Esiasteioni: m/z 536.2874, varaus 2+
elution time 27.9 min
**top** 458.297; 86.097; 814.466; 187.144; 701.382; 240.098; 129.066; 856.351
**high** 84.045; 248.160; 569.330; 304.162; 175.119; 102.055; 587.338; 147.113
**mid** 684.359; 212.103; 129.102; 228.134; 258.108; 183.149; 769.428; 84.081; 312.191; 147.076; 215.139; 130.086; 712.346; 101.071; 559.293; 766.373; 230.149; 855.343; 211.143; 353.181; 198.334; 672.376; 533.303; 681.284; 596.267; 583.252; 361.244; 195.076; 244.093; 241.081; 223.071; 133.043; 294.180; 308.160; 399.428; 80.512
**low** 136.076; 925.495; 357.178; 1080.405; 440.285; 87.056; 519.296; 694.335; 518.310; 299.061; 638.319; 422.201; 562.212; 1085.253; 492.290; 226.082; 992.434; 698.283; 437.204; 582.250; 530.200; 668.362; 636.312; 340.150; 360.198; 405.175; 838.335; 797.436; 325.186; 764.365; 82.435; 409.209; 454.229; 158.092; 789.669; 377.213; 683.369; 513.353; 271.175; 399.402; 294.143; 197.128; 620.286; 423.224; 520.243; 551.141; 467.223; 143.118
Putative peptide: EQLNEPITK
How sure: very high, 99%
Modified residues: none; Error: -0.5 ppm; Share of listed intensity explained: 68%; Cleavages seen: 7 of 8; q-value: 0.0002; Source protein: Putative eukaryotic translation initiation factor 4h (G4VHL6); Residues: 161-169; Measured neutral mass: 1070.560 Da
Fragment ions:
84.045 Imm-E-18
84.081 Imm-K-17
86.097 Imm-L/I
87.056 Imm-N
101.071 Imm-Q
102.055 a1
129.102 y1-18
130.086 y1-17
147.113 y1
183.149 int(PI-28)
187.144 int(IT-28)
197.128 int(IT-18)
211.143 int(PI)
215.139 int(IT)
226.082 int(NE-18)
228.134 int(LN)
230.149 y2-18
240.098 b2-18
241.081 b2-17
244.093 int(NE)
248.160 y2
258.108 b2
294.180 int(PIT-18)
312.191 int(PIT)
353.181 b3-18
357.178 int(LNE)
361.244 y3
440.285 y4-18
454.229 int(LNEP)
458.297 y4
467.223 b4-18
569.330 y5-18
587.338 y5
596.267 b5-18
683.369 y6-18
684.359 y6-17
701.382 y6
797.436 y7-17
814.466 y7
925.495 y8-17

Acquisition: organism=Schistosoma mansoni. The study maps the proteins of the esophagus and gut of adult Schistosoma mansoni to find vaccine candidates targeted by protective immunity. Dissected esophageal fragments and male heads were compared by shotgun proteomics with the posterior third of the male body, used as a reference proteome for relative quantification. Sample conditions: material: esophageal fragment; time: adult, 45 days after mouse infection. Cleavage enzyme: trypsin.